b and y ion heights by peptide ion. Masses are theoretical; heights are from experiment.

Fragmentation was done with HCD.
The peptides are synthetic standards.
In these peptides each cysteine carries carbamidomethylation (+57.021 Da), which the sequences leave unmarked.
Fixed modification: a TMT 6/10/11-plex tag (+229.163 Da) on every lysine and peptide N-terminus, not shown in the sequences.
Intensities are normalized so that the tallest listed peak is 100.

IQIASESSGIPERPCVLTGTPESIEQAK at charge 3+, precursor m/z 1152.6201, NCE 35
343.25   92 (b1)
376.28   84 (y1)
447.31   48 (y2)
471.31   100 (b2)
575.37   40 (y3)
584.40   36 (b3)
655.43   36 (b4)
704.41   32 (y4)
742.47   16 (b5)
799.44   12 (b13++)
817.50   8 (y5)
871.51   24 (b6)
904.53   20 (y6)
929.99   8 (y15++)
958.54   16 (b7)
1008.04   12 (y16++)
1045.57   12 (b8)
1084.58   12 (b18++)
1102.59   32 (b9)
1121.09   28 (y18++)
1130.63   44 (y8)
1163.62   8 (b20++)
1215.68   44 (b10)
1288.69   12 (y10)
1389.74   12 (y11)
1441.77   16 (b12)
1493.27   8 (y26++)
1502.83   8 (y12)

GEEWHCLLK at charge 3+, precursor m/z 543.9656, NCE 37
287.19   2 (b1)
376.28   68 (y1)
416.23   19 (b2)
434.71   39 (b5++)
450.27   17 (y5++)
489.36   92 (y2)
514.73   33 (b6++)
545.28   100 (b3)
571.27   8 (b7++)
602.44   67 (y3)
627.81   1 (b8++)
731.36   84 (b4)
762.47   86 (y4)
868.42   16 (b5)
899.53   6 (y5)
1028.45   1 (b6)
1254.61   1 (b8)

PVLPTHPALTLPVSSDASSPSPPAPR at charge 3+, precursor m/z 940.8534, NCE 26
272.17   5 (y2)
426.29   2 (b2)
437.77   16 (b6++)
440.26   2 (y4)
486.30   3 (b7++)
521.82   46 (b8++)
537.31   11 (y5)
539.38   8 (b3)
578.36   59 (b9++)
628.88   83 (b10++)
685.42   98 (b11++)
721.40   21 (y7)
726.36   32 (y15++)
733.95   8 (b12++)
737.48   6 (b5)
782.90   5 (y16++)
783.48   16 (b13++)
808.43   10 (y8)
827.00   8 (b14++)
874.53   40 (b6)
895.46   10 (y9)
925.49   3 (y19++)
928.03   13 (b16++)
963.55   10 (b17++)
966.50   11 (y10)
974.01   16 (y20++)
1007.06   6 (b18++)
1050.58   6 (b19++)
1081.53   6 (y11)
1142.62   5 (b21++)
1155.71   2 (b9)
1168.56   10 (y12)
1255.59   14 (y13)
1275.19   2 (b24++)
1354.66   5 (y14)
1369.84   8 (b11)
1451.71   100 (y15)
1564.80   6 (y16)
1665.84   6 (y17)

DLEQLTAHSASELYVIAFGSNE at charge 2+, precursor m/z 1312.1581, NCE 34
262.10   5 (y2)
345.20   6 (b1)
349.14   1 (y3)
406.16   2 (y4)
458.28   2 (b2)
553.23   5 (y5)
587.32   6 (b3)
624.26   4 (y6)
691.86   15 (b11++)
715.38   8 (b4)
737.35   2 (y7)
756.38   68 (b12++)
812.92   100 (b13++)
828.47   9 (b5)
894.45   71 (b14++)
929.51   11 (b6)
943.99   45 (b15++)
1000.55   27 (b7)
1036.05   5 (b17++)
1137.61   10 (b8)
1224.64   4 (b9)
1295.68   2 (b10)
1511.75   3 (b12)
1624.84   3 (b13)
1787.90   3 (b14)
1886.97   2 (b15)

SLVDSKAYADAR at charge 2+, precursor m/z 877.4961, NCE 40
175.12   33 (y1)
246.16   100 (y2)
317.20   23 (b1)
361.18   2 (y3)
430.29   21 (b2)
432.22   3 (y4)
529.35   8 (b3)
544.84   3 (b6++)
555.81   7 (y8++)
595.28   3 (y5)
644.38   28 (b4)
661.89   2 (b8++)
666.32   2 (y6)
731.41   4 (b5)
754.92   7 (b10++)
1110.61   15 (y8)
1159.71   3 (b7)
1322.77   2 (b8)
1324.71   3 (y10)
1508.84   5 (b10)

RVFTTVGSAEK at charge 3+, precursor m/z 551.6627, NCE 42
193.64   15 (b1++)
243.17   3 (b2++)
288.68   2 (y3++)
316.71   6 (b3++)
332.20   2 (y4++)
367.23   12 (b4++)
376.28   100 (y1)
386.27   14 (b1)
417.76   34 (b5++)
467.29   13 (b6++)
485.34   3 (b2)
495.80   30 (b7++)
505.32   74 (y2)
539.32   23 (b8++)
574.83   5 (b9++)
576.36   45 (y3)
632.41   4 (b3)
639.36   7 (b10++)
663.39   34 (y4)
720.41   98 (y5)
733.46   6 (b4)
819.48   14 (y6)
834.50   17 (b5)
920.53   4 (y7)
933.57   5 (b6)
990.59   6 (b7)
1021.57   2 (y8)
1077.63   4 (b8)
1148.66   2 (b9)
1277.71   3 (b10)

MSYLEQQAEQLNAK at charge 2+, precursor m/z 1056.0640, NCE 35
361.21   50 (b1)
376.28   100 (y1)
447.31   56 (y2)
448.24   50 (b2)
561.36   69 (y3)
611.31   69 (b3)
674.44   50 (y4)
724.39   62 (b4)
802.50   44 (y5)
853.43   75 (b5)
931.54   38 (y6)
981.49   50 (b6)
1002.58   56 (y7)
1109.55   38 (b7)
1130.64   25 (y8)
1180.59   25 (b8)
1258.70   31 (y9)
1309.63   25 (b9)
1387.74   25 (y10)
1437.69   19 (b10)
1500.82   12 (y11)
1550.77   12 (b11)
1664.82   6 (b12)
1750.92   6 (y13)

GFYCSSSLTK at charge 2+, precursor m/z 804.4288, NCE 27
287.19   40 (b1)
376.28   100 (y1)
434.26   75 (b2)
477.32   68 (y2)
590.41   19 (y3)
597.32   44 (b3)
677.44   28 (y4)
757.35   27 (b4)
764.47   24 (y5)
844.39   15 (b5)
851.50   29 (y6)
931.42   14 (b6)
1011.53   25 (y7)
1018.45   11 (b7)
1131.53   13 (b8)
1174.60   19 (y8)
1232.58   15 (b9)
1321.67   5 (y9)

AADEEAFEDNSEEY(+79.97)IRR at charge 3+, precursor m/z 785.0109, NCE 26
175.12   22 (y1)
222.66   3 (y3++)
301.21   5 (b1)
331.22   7 (y2)
344.17   16 (y4++)
372.24   5 (b2)
444.30   9 (y3)
473.21   6 (y6++)
487.27   23 (b3)
516.73   19 (y7++)
573.75   100 (y8++)
616.31   13 (b4)
631.26   38 (y9++)
687.33   12 (y4)
695.79   18 (y10++)
745.36   36 (b5)
804.84   19 (y12++)
816.39   77 (b6)
869.36   7 (y13++)
933.88   12 (y14++)
945.42   12 (y6)
963.46   14 (b7)
991.39   3 (y15++)
1026.91   3 (y16++)
1032.45   9 (y7)
1089.96   9 (b16++)
1092.50   12 (b8)
1146.49   4 (y8)
1207.53   23 (b9)
1261.52   5 (y9)
1321.57   4 (b10)
1390.56   3 (y10)
1537.65   3 (b12)